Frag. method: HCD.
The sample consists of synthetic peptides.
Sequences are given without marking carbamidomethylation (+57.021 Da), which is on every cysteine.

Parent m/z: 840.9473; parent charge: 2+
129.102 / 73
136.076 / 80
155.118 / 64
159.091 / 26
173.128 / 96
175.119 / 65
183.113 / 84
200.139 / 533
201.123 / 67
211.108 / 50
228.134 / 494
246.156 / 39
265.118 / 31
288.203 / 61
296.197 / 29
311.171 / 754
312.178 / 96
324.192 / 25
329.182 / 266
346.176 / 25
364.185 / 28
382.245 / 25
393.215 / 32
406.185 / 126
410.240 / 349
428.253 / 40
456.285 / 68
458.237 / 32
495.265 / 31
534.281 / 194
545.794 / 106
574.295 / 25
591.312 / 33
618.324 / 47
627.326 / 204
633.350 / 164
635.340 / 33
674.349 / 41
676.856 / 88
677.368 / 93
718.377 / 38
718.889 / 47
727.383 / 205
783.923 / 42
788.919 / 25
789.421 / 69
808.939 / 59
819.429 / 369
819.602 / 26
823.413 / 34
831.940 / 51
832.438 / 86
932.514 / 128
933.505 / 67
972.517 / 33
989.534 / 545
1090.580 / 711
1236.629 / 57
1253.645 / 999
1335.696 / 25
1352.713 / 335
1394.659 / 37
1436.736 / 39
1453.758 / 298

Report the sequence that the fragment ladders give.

For precursor m/z 840.9473 and charge 2+: neutral mass 1679.880 Da.

From a start of water plus a proton (19.018), the y ions read from the C-terminal end:
y1 175.119: +156.101 = R
y2 246.156: +71.037 = A
y3 406.185: +160.029 = C(+57.02)
y4 534.281: +128.096 = K
y5 633.350: +99.069 = V
y6 819.429: +186.079 = W
y7 932.514: +113.085 = L/I
y8 989.534: +57.020 = G
y9 1090.580: +101.046 = T
y10 1253.645: +163.065 = Y
y11 1352.713: +99.068 = V
y12 1453.758: +101.045 = T
Interval from the last y ion to the full peptide (MH+): 227.13 = a gap that fits A + R, or L/I + N, or Q + V (order open)

The b series goes from the N-terminus, and its starting value is a proton (1.007):
b2 228.134: +227.127 = a gap that fits A + R, or L/I + N, or Q + V (order open)
b3 329.182: +101.048 = T
b4 428.253: +99.071 = V
b5 591.312: +163.059 = Y

Sequence with mass gaps: {227.127}TVYTGLWVKCAR. Leu and Ile weigh the same, so both are written L.

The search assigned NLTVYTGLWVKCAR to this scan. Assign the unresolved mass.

The gap of 227.127 is NL, calculated 227.127.
The peptide's calculated mass is 1679.882 Da.

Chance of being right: 99%
Assigned peaks: Imm-Y 136.08 | Imm-W 159.09 | int. TV-CO 173.13 | y1 175.12 | int. TV-H2O 183.11 | a2 200.14 | int. TV 201.12 | b2-NH3 211.11 | b2 228.13 | y2 246.16 | int. YT 265.12 | b3-H2O 311.17 | b3 329.18 | int. TVY-H2O 346.18 | int. TVY 364.19 | y3 406.19 | b4-H2O 410.24 | b4 428.25 | int. TGLW 458.24 | y4 534.28 | y9++ 545.79 | b5 591.31 | y10-H2O++ 618.32 | y10++ 627.33 | y5 633.35 | b6-H2O 674.35 | y11++ 676.86 | b12++ 718.38 | y12++ 727.38 | y13++ 783.92 | y6 819.43 | precursor-H2O++ 831.94 | precursor-NH3++ 832.44 | y7 932.51 | y8 989.53 | y9 1090.58 | y10-NH3 1236.63 | y10 1253.65 | y11-NH3 1335.70 | y11 1352.71 | y12-NH3 1436.74 | y12 1453.76